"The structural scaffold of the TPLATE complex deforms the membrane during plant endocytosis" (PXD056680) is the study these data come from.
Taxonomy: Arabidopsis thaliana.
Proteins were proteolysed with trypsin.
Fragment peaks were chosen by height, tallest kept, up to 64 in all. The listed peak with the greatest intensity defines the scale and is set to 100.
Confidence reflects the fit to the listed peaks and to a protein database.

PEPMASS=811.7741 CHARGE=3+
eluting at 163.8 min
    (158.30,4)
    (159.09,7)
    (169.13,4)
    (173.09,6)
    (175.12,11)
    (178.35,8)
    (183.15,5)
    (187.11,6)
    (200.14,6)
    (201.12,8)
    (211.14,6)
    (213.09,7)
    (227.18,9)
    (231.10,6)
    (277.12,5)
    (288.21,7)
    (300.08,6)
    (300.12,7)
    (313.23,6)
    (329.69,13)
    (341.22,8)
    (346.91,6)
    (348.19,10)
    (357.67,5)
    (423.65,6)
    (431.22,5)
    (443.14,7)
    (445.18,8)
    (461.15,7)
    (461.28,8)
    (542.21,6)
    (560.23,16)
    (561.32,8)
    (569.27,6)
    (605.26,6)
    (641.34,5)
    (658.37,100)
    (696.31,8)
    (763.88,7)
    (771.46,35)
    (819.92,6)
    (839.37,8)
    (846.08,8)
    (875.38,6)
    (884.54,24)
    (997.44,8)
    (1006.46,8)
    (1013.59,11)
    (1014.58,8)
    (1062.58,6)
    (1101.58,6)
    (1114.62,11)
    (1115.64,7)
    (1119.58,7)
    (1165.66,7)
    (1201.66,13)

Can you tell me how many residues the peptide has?
21 residues in total.

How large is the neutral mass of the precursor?
It is 2432.300 Da, since (m/z − 1.00728) × 3 gives that value.

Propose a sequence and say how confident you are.
VDDTEVISFLLSTEIIPLC(+57.02)LR
Estimated confidence: near certain
Could also be: none in contention

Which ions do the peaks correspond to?
y1 = 175.12 | internal IP-CO = 183.15 | a2 = 187.11 | internal IS = 201.12 | internal IP = 211.14 | internal TE-H2O = 213.09 | internal LL = 227.18 | internal TE = 231.10 | y2 = 288.21 | y5^2+ = 329.69 | internal ISF = 348.19 | y3-NH3 = 431.22 | internal DDTE = 461.15 | internal ISFL = 461.28 | b5-H2O = 542.21 | b5 = 560.23 | y4 = 561.32 | y5-NH3 = 641.34 | y5 = 658.37 | y6 = 771.46 | y7 = 884.54 | b9 = 1006.46 | y8 = 1013.59 | y19-NH3^2+ = 1101.58 | y9 = 1114.62 | b10 = 1119.58 | y10 = 1201.66

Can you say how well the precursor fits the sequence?
Taking 811.7697 as the calculated m/z, the error equals +5.4 ppm.

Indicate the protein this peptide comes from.
Cell differentiation protein RCD1 homolog (At3g20800, A0A384KHS9), residues 165 to 185; number of other genes with the same peptide: 3.

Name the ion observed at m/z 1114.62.
You are looking at y9 at m/z 1114.62, which corresponds to the last 9 residues (TEIIPLCLR), charge 1+.

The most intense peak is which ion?
At m/z 658.37 the ion is y5, which denotes the last 5 residues (PLCLR), charge 1+.